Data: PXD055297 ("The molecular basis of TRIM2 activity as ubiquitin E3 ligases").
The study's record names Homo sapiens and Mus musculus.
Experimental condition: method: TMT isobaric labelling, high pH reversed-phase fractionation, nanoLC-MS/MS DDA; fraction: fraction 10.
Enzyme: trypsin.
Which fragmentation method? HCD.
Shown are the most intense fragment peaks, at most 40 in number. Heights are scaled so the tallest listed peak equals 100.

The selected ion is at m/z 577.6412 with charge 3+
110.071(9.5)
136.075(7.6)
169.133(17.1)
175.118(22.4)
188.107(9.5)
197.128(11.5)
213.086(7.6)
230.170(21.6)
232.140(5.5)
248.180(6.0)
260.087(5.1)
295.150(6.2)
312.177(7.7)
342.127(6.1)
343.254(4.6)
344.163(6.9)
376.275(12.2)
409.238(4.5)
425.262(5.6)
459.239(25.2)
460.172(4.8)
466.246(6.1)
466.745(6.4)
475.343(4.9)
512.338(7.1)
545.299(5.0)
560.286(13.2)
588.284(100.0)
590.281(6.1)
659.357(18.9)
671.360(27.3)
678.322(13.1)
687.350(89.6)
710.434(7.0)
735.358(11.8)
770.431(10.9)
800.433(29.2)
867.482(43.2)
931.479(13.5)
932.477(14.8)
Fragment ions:
175.118 → y1
312.177 → y2
425.262 → y3
735.358 → y5
931.479 → y7
466.246 → y7++
459.239 → b2
588.284 → b3
687.350 → b4
800.433 → b5
295.150 → y2-NH3
671.360 → y5-CH4SO
770.431 → y6-CH4SO
867.482 → y7-CH4SO
560.286 → a3
659.357 → a4
169.133 → internal PV-CO
197.128 → internal PV
344.163 → internal PVM(+15.99)
110.071 → imm. H
136.075 → imm. Y
230.170 → cleaved tag
466.745 → y7++ 13C
932.477 → y7 13C
Shortlist:
1) (+229.16)-NDEVLPVM(+15.99)YIHR 0.99
Modifications: a TMT 6/10/11-plex tag on the N-terminus and oxidation on M8; Molecular formula: C74[13C]4H124N19[15N]O22S; Precursor mass error: -0.4 ppm; Bonds covered: 8 of 11; Observed mass: 1729.902 Da